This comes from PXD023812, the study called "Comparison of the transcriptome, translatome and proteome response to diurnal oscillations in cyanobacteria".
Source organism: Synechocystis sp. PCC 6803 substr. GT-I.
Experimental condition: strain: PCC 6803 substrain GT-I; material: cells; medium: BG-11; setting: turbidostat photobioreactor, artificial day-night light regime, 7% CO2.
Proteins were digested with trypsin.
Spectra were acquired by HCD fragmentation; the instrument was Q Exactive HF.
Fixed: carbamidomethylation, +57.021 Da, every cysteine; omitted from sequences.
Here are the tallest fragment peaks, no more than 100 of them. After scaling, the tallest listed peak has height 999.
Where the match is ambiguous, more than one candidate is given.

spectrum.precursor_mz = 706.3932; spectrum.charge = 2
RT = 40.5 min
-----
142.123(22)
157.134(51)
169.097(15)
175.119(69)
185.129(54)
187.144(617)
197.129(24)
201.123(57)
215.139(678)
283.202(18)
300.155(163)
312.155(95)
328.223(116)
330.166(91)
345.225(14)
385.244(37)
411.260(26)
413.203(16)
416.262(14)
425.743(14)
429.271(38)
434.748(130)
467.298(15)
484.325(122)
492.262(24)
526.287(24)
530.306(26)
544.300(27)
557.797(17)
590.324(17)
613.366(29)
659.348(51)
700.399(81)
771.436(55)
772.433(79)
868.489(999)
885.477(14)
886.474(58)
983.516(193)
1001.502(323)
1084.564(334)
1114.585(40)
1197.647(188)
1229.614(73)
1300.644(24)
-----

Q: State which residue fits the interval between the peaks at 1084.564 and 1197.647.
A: The observed gap, 113.083, agrees with the residue mass of leucine or isoleucine (L/I), 113.084.

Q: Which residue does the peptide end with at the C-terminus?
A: R = arginine.

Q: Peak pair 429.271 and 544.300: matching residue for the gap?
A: Observed difference: 115.029. Matching residue: aspartate (D). Residue mass: 115.027.

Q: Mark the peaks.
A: y1 +R = 175.119 | y4 +PIV = 484.325 | y5 +E = 613.366 | y6 +S = 700.399 | y7 +A = 771.436 | y8 +P = 868.489 | y8 2+ = 434.748 | y9 +D = 983.516 | y9 2+ = 492.262 | y10 +T = 1084.564 | y11 +I = 1197.647 | b2 +TI = 215.139 | b3 +I = 328.223 | b4 +T = 429.271 | b5 +D = 544.300 | y4-NH3 = 467.298 | y8-H2O 2+ = 425.743 | y11-H2O 2+ = 590.324 | b2-H2O = 197.129 | b4-H2O = 411.260 | b5-H2O = 526.287 | a2 = 187.144 | int PA = 169.097 | int ITD-H2O = 312.155 | int ITD = 330.166

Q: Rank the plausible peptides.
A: TIITDPASEPIVR
Assignment confidence: near certain

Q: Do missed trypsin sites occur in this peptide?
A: No missed sites.

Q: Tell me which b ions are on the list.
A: b2, b3, b4 and b5.

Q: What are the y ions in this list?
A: y1, y4, y5, y6, y7, y8, y9, y10 and y11.

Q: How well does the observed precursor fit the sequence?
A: The calculated m/z equals 706.3932; accordingly, the error equals 0.0 ppm.